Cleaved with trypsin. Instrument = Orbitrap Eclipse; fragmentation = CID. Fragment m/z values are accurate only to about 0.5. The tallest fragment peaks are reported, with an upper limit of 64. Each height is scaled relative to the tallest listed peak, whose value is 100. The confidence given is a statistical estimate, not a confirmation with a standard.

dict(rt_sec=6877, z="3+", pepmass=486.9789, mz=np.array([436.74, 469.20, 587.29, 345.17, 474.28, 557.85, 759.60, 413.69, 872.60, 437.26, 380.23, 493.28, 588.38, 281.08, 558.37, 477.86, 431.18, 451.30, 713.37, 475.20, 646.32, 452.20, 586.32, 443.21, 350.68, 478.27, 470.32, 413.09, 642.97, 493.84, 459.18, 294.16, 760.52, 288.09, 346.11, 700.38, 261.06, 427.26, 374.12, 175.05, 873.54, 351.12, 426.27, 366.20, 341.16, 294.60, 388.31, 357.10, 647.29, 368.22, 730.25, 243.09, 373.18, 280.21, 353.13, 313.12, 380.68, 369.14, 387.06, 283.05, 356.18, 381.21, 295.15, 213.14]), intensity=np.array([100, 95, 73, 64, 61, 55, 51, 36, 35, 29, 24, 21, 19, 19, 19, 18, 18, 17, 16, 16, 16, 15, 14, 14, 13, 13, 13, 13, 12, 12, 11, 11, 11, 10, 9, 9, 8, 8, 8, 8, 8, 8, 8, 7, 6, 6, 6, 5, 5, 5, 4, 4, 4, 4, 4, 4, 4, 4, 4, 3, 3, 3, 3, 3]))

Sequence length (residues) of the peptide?
Residues: 10.

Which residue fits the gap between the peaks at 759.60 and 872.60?
Observed difference: 113.00. Matching residue: leucine or isoleucine (L/I). Residue mass: 113.08.

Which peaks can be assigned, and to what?
b5++: 436.74
y5+: 587.29
y3+: 345.17
y4+: 474.28
b7++: 557.85
b4+: 759.60
b5+: 872.60
b6++: 493.28
y5+ iso1: 588.38
y4+ iso1: 475.20
b3+: 646.32
b8++: 586.32
y6++: 350.68
b9++: 642.97
y5++: 294.16
b4+ iso1: 760.52
y2+: 288.09
y6+: 700.38
y1+: 175.05
b5+ iso1: 873.54
b3+ iso1: 647.29

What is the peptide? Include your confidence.
[TMTpro]-LLDILLEGLR [secure]

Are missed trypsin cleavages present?
No missed sites.

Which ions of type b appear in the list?
b3, b4, b5, b6, b7, b8 and b9.

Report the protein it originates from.
Helix-turn-helix transcriptional regulator (J4032_35100, A0ABY3WWJ0), residues 282 to 291 (shared; other genes: 1).

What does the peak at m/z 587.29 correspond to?
The peak at m/z 587.29 is assigned to y5+, which represents the last 5 residues (LEGLR), charge 1+.